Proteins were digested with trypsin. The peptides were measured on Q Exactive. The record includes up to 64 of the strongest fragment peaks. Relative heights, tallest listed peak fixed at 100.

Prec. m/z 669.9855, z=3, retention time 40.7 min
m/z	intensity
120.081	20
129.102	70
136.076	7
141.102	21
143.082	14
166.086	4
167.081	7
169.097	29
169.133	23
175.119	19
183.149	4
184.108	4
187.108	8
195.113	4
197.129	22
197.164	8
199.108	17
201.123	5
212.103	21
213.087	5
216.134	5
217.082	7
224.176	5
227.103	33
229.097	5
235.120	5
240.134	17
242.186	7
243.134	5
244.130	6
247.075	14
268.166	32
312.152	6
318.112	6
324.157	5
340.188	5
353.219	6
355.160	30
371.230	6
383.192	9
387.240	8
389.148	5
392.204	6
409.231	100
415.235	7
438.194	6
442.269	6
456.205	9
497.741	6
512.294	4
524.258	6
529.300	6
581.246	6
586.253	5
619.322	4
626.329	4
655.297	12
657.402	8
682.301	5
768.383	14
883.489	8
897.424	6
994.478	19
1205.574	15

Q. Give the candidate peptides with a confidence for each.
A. AAMDPVAFPNPEIMDPHR
Posterior probability: 0.99

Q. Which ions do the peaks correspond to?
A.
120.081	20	imm(F)
129.102	70	none
136.076	7	none
141.102	21	none
143.082	14	b2
166.086	4	none
167.081	7	none
169.097	29	none
169.133	23	none
175.119	19	y1
183.149	4	none
184.108	4	none
187.108	8	none
195.113	4	none
197.129	22	none
197.164	8	none
199.108	17	none
201.123	5	none
212.103	21	none
213.087	5	none
216.134	5	none
217.082	7	none
224.176	5	none
227.103	33	none
229.097	5	none
235.120	5	none
240.134	17	none
242.186	7	none
243.134	5	none
244.130	6	none
247.075	14	none
268.166	32	PVA internal
312.152	6	none
318.112	6	AMD internal
324.157	5	none
340.188	5	PEI internal
353.219	6	none
355.160	30	none
371.230	6	none
383.192	9	DPVA internal
387.240	8	none
389.148	5	b4
392.204	6	y3-NH3
409.231	100	y3
415.235	7	PVAF internal
438.194	6	none
442.269	6	none
456.205	9	none
497.741	6	y8++
512.294	4	none
524.258	6	y4
529.300	6	none
581.246	6	none
586.253	5	PEIMD internal
619.322	4	none
626.329	4	PVAFPN internal
655.297	12	y5
657.402	8	none
682.301	5	none
768.383	14	y6
883.489	8	none
897.424	6	y7
994.478	19	y8
1205.574	15	y10

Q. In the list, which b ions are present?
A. b2 and b4.

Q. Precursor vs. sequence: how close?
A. m/z calculated: 669.9854. Resulting error: +0.2 ppm.

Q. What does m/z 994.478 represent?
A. m/z 994.478: y8, the last 8 residues (PEIMDPHR), charge 1+.

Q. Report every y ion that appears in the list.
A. y1, y3, y4, y5, y6, y7, y8 and y10.